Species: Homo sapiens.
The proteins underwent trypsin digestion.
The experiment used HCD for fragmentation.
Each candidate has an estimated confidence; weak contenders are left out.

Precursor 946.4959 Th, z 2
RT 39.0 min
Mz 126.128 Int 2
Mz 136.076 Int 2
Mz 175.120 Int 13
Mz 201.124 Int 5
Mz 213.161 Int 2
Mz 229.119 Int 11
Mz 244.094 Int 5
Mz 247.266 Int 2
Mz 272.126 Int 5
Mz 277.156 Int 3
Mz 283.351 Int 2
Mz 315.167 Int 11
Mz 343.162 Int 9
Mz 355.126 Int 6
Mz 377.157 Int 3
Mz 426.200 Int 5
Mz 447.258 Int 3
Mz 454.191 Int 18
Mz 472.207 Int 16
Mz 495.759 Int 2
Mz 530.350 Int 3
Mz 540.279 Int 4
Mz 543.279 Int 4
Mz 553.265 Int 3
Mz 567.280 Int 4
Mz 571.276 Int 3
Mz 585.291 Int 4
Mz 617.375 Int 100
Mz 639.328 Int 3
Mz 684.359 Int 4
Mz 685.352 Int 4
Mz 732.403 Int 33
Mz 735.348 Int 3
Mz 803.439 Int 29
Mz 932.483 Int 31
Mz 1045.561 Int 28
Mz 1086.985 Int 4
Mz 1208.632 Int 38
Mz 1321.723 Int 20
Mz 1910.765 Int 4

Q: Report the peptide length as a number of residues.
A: 18 residues long.

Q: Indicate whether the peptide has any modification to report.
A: Yes; deamidation on N12.

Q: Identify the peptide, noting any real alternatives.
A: VEAGDVIYIEAN[+0.9840]SGAVKR 0.99

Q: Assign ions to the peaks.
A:
y1: 175.120
y6: 617.375
y7: 732.403
y8: 803.439
y9: 932.483
y10: 1045.561
y11: 1208.632
y12: 1321.723
b2: 229.119
b5: 472.207
b6: 571.276
b7: 684.359
b5-H2O: 454.191
b6-H2O: 553.265
a2: 201.124
a6: 543.279
int VI: 213.161
int AGD: 244.094
int GDV: 272.126
int IY: 277.156
int SGAV: 315.167
int AGDV: 343.162
imm(Y): 136.076

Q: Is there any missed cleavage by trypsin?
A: The missed-cleavage count is 1, with no cut after K17.

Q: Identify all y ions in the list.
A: y1, y6, y7, y8, y9, y10, y11 and y12.

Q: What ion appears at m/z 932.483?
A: The ion observed at m/z 932.483 is y9. It represents the last 9 residues (EANSGAVKR), charge 1+.

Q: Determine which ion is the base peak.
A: m/z 617.375 is assigned as y6, that is, the last 6 residues (SGAVKR), charge 1+.